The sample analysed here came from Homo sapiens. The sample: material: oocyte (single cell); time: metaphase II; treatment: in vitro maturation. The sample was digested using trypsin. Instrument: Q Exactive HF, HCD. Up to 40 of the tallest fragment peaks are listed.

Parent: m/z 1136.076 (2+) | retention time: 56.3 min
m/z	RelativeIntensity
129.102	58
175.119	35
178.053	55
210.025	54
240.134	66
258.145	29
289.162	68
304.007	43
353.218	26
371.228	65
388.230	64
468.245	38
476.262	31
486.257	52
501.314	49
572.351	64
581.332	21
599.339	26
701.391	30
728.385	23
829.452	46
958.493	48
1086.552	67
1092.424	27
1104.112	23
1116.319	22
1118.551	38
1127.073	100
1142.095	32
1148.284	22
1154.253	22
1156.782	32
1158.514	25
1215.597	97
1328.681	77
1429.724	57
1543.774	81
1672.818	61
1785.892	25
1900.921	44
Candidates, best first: {"EKIDLENTLEQEQEALVNR": 0.99}
Modified residues: none
Molecular formula: C95H159N27O37
Protein's organism: Homo sapiens
Observed mass: 2270.137 Da
Ions assigned: parent-H2O(2+) = 1127.073; y10 = 1215.597; y13 = 1543.774; y11 = 1328.681; y2 = 289.162; y9 = 1086.552; b2-H2O = 240.134; b3 = 371.228; y5 = 572.351; y3 = 388.230; y14 = 1672.818; y12 = 1429.724; b4 = 486.257; y4 = 501.314; y8 = 958.493; y7 = 829.452; y16 = 1900.921; b4-H2O = 468.245; y1 = 175.119; y6 = 701.391; b2 = 258.145; b5 = 599.339; b3-H2O = 353.218; y15 = 1785.892; b6 = 728.385; b5-H2O = 581.332